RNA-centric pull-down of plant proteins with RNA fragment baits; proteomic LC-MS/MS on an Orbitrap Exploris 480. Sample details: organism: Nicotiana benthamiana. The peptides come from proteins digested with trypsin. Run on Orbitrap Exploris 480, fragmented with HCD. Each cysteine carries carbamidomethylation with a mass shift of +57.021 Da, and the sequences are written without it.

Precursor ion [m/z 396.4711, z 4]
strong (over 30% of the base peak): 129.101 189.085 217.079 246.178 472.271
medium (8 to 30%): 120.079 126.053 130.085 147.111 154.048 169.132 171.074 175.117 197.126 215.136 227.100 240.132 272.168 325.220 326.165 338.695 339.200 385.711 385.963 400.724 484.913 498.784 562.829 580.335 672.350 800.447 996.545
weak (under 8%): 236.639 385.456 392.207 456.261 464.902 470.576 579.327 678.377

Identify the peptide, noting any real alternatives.
SELEKPVKAEPEVK
Confidence in the match: high, 99%

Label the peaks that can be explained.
{"129.101": "y1-18", "189.085": "a2", "472.271": "y4", "246.178": "y2", "217.079": "b2", "498.784": "y9^2+", "147.111": "y1", "130.085": "y1-17", "672.350": "y6", "800.447": "y7", "197.126": "int(PV)", "169.132": "int(PV-28)", "227.100": "int(EP)", "562.829": "y10^2+", "325.220": "int(KPV)", "326.165": "int(PEV)", "400.724": "y7^2+", "392.207": "b7^2+", "236.639": "y4^2+", "456.261": "b8^2+"}

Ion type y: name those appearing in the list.
y1, y2, y4, y6, y7, y9 and y10.